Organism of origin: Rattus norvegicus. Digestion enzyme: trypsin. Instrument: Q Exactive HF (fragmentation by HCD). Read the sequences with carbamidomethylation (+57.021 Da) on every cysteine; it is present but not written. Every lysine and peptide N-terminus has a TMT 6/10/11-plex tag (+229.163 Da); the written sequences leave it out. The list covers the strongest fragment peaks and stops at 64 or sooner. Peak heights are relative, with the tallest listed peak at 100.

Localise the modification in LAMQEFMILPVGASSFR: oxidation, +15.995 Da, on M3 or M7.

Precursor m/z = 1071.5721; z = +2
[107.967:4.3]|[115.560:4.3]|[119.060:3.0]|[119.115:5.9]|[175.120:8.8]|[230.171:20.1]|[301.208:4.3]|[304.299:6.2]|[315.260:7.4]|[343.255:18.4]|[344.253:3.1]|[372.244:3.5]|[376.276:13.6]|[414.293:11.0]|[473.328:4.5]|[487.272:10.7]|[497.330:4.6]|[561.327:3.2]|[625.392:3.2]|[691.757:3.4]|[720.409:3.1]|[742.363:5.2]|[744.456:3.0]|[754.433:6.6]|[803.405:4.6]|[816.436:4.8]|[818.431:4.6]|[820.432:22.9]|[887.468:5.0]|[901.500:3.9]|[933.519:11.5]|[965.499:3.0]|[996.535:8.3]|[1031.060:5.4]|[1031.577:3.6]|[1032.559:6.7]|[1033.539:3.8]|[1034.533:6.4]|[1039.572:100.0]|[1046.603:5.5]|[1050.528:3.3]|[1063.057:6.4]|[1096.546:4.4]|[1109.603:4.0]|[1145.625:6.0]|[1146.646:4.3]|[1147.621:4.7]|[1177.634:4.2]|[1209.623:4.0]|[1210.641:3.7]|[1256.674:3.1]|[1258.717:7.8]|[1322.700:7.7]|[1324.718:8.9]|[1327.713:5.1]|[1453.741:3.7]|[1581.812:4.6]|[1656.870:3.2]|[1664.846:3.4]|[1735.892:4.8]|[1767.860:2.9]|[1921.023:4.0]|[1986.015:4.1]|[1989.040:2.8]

Localized to M3: LAM[Oxidation]QEFMILPVGASSFR. The signal assigned to b5 at 818.431, y12 at 1324.718 and y14 at 1581.812 is compatible with M3 and not with M7.

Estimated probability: 0.99
Ion assignments: 175.120 = y1; 820.432 = y8; 933.519 = y9; 1046.603 = y10; 1177.634 = y11; 1324.718 = y12; 1581.812 = y14; 343.255 = b1; 414.293 = b2; 561.327 = b3; 818.431 = b5; 965.499 = b6; 1096.546 = b7; 1209.623 = b8; 1322.700 = b9; 803.405 = y8-NH3; 1664.846 = y15-CH4SO; 1735.892 = y16-CH4SO; 497.330 = b3-CH4SO; 625.392 = b4-CH4SO; 754.433 = b5-CH4SO; 901.500 = b6-CH4SO; 1145.625 = b8-CH4SO; 1258.717 = b9-CH4SO; 315.260 = a1; 1039.572 = precursor-CH4SO 2+; 1063.057 = precursor-NH3 2+; 230.171 = intact tag